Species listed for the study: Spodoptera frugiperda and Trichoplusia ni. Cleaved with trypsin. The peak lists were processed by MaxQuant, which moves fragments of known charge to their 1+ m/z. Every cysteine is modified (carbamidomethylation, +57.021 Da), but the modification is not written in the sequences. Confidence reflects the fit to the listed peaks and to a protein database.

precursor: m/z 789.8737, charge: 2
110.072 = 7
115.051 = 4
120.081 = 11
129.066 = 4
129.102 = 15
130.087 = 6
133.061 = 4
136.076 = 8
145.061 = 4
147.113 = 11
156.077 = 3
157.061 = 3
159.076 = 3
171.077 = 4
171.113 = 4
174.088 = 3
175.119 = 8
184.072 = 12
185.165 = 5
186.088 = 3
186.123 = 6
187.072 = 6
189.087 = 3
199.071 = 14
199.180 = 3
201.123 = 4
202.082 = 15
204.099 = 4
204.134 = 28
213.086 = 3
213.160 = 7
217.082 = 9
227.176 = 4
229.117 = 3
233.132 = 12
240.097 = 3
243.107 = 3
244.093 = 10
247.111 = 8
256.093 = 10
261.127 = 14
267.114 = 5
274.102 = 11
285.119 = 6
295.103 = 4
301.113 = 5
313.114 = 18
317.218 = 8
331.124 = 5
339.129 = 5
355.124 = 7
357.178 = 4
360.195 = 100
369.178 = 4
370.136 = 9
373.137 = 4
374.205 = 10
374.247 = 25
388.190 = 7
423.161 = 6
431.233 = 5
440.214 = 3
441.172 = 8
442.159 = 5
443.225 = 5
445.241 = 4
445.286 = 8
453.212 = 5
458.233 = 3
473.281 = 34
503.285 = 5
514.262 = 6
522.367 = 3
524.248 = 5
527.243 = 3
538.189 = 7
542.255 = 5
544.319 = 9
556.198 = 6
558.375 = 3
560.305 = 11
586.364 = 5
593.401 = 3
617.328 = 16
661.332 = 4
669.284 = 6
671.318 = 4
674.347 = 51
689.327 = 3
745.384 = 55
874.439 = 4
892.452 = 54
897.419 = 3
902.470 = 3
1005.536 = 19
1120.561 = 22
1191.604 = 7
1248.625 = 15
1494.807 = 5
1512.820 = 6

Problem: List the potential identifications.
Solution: GGSEGADLFAGGGEGLGK
Est. probability: 99%
Lower-ranked matches: none found

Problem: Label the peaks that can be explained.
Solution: y1 (147.113), y2 (204.134), y3 (317.218), y5 (503.285), y6 (560.305), y7 (617.328), y8 (674.347), y9 (745.384), y10 (892.452), y11 (1005.536), y12 (1120.561), y13 (1191.604), y14 (1248.625), b2 (115.051), b3 (202.082), b4 (331.124), y1-H2O (129.102), y1-NH3 (130.087), y2-H2O (186.123), y10-H2O (874.439), b3-H2O (184.072), b4-H2O (313.114), b5-H2O (370.136), b6-H2O (441.172), b7-H2O (556.198), b8-H2O (669.284), a3 (174.088), int GA (129.066), int GS (145.061), int EG-CO (159.076), int GL (171.113), int AGG (186.088), int EG (187.072), int SE-CO (189.087), int SE-H2O (199.071), int DL-CO (201.123), int SE (217.082), int DL (229.117), int AGGG (243.107), int GAD (244.093), int GSE-H2O (256.093), int GSE (274.102), int GGGE (301.113), int GADL (357.178), int EGAD (373.137), F immonium (120.081)